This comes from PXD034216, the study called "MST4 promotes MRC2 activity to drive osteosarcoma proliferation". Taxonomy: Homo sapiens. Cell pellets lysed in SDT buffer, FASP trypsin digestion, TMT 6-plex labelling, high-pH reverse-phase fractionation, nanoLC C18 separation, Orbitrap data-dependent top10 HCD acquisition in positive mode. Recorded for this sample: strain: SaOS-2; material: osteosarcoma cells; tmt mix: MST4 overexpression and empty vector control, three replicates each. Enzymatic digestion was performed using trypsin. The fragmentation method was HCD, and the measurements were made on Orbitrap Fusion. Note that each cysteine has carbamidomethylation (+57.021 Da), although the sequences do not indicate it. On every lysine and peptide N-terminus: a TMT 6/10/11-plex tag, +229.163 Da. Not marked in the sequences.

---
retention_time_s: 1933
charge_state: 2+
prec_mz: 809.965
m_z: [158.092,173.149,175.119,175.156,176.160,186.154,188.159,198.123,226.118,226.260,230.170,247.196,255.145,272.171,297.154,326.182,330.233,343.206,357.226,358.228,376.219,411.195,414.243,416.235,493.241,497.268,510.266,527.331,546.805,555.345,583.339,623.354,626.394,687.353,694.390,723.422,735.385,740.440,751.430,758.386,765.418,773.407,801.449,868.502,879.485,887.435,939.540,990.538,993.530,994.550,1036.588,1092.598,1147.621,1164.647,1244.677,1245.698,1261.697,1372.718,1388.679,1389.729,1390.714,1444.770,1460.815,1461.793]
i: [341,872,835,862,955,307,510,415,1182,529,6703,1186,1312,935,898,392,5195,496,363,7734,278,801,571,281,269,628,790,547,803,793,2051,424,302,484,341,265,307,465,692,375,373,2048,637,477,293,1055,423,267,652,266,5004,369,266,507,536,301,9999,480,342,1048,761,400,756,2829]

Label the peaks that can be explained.
175.119 -> y1 | 272.171 -> y2 | 343.206 -> y3 | 414.243 -> y4 | 527.331 -> y5 | 626.394 -> y6 | 740.440 -> y7 | 868.502 -> y8 | 939.540 -> y9 | 1036.588 -> y10 | 1164.647 -> y11 | 1261.697 -> y12 | 358.228 -> b1 | 583.339 -> b3 | 751.430 -> b5 | 879.485 -> b6 | 993.530 -> b7 | 1092.598 -> b8 | 158.092 -> y1-NH3 | 255.145 -> y2-NH3 | 326.182 -> y3-NH3 | 1147.621 -> y11-NH3 | 1244.677 -> y12-NH3 | 330.233 -> a1 | 555.345 -> a3 | 801.449 -> precursor-NH3²⁺ | 198.123 -> PQ-CO internal | 226.118 -> PQ internal | 297.154 -> QPA internal | 411.195 -> PAQN internal | 510.266 -> PAQNV internal | 623.354 -> PAQNVL internal | 230.170 -> cleaved tag

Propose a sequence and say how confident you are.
{"QPQPAQNVLAAPR": 0.99}